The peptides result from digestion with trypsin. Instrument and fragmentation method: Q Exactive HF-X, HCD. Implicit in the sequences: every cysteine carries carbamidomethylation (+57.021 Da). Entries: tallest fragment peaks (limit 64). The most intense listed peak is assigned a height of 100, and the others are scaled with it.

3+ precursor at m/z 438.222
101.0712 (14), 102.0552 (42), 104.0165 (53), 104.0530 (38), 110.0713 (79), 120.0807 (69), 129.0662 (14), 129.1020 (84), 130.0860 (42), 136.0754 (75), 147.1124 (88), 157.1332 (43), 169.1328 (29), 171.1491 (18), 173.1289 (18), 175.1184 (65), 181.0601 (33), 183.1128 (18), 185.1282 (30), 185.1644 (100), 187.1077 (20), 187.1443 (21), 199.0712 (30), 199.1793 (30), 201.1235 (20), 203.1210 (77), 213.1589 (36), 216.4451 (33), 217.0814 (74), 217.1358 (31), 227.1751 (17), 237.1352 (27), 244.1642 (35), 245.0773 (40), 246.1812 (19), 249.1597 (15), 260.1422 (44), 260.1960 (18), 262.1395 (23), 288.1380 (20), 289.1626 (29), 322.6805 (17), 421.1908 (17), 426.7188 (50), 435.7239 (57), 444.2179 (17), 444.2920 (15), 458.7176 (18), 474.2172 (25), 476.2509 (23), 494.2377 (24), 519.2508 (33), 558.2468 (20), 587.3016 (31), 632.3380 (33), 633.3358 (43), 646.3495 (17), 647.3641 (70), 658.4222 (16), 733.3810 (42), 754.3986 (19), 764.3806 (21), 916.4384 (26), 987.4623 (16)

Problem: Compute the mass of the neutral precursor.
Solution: 1311.644 Da, where the mass equals 3 times (m/z − 1.00728).

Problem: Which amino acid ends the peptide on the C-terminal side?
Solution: R, that is, arginine.

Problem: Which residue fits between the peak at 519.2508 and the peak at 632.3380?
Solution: Spacing 113.0872 -> leucine or isoleucine (L/I), residue mass 113.0841.

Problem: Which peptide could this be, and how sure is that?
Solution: DEVVHTLTENR (99%)

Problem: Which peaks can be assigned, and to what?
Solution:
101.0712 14 n/a
102.0552 42 immonium E
104.0165 53 n/a
104.0530 38 n/a
110.0713 79 immonium H
120.0807 69 n/a
129.0662 14 n/a
129.1020 84 n/a
130.0860 42 n/a
136.0754 75 n/a
147.1124 88 n/a
157.1332 43 n/a
169.1328 29 n/a
171.1491 18 n/a
173.1289 18 n/a
175.1184 65 y1
181.0601 33 n/a
183.1128 18 n/a
185.1282 30 n/a
185.1644 100 n/a
187.1077 20 n/a
187.1443 21 n/a
199.0712 30 n/a
199.1793 30 n/a
201.1235 20 n/a
203.1210 77 n/a
213.1589 36 n/a
216.4451 33 n/a
217.0814 74 a2
217.1358 31 n/a
227.1751 17 n/a
237.1352 27 n/a
244.1642 35 n/a
245.0773 40 b2
246.1812 19 n/a
249.1597 15 n/a
260.1422 44 n/a
260.1960 18 n/a
262.1395 23 n/a
288.1380 20 n/a
289.1626 29 y2
322.6805 17 n/a
421.1908 17 n/a
426.7188 50 y7-H2O++
435.7239 57 y7++
444.2179 17 n/a
444.2920 15 n/a
458.7176 18 n/a
474.2172 25 n/a
476.2509 23 y8-H2O++
494.2377 24 n/a
519.2508 33 y4
558.2468 20 n/a
587.3016 31 n/a
632.3380 33 y5
633.3358 43 n/a
646.3495 17 n/a
647.3641 70 n/a
658.4222 16 n/a
733.3810 42 y6
754.3986 19 n/a
764.3806 21 n/a
916.4384 26 n/a
987.4623 16 n/a

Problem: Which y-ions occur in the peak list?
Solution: y1, y2, y4, y5, y6 and y7.

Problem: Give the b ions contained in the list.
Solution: b2.

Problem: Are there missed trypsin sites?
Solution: None were missed.

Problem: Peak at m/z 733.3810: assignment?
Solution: The m/z 733.3810 peak is y6, meaning the last 6 residues (TLTENR), charge 1+.